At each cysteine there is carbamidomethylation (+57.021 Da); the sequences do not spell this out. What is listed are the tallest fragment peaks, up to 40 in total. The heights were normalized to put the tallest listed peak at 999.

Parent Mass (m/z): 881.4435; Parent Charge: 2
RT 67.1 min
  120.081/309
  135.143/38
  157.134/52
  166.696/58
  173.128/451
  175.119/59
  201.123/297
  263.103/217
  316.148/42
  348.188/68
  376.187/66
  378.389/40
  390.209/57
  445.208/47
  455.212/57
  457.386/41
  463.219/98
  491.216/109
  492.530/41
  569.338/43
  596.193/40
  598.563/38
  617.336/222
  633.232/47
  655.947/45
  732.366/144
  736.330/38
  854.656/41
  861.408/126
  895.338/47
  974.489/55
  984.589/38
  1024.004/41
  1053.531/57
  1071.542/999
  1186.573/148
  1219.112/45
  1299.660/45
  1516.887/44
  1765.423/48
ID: SIFDLDPLEDNIQSR - confident
Mods: none; Error: +8.1 ppm; Explained intensity: 81%; Protein match: Nebulette (NEBL, O76041); Protein positions: 850-864; Organism: Homo sapiens; Precursor neutral mass: 1760.872 Da
Ions assigned:
- y1, 175.119
- y3, 390.209
- y5, 617.336
- y6, 732.366
- y7, 861.408
- y8, 974.489
- y9, 1071.542
- y10, 1186.573
- y11, 1299.660
- b2, 201.123
- b3, 348.188
- b4, 463.219
- y9-H2O, 1053.531
- b4-H2O, 445.208
- a2, 173.128
- internal-FD, 263.103
- internal-IFD, 376.187
- internal-DPLE, 455.212
- internal-FDLD, 491.216
- F immonium, 120.081

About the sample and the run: Taxonomy: Homo sapiens. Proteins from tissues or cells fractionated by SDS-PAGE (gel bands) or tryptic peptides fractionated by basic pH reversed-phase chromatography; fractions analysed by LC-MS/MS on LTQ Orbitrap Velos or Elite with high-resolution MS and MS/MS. Recorded for this sample: clinical group: histologically normal; time: adult; material: heart; extract: basic reversed-phase peptide fractionation; method: basic reversed-phase fractionation, LTQ Orbitrap Velos; fraction: 03. Fragmentation type: HCD.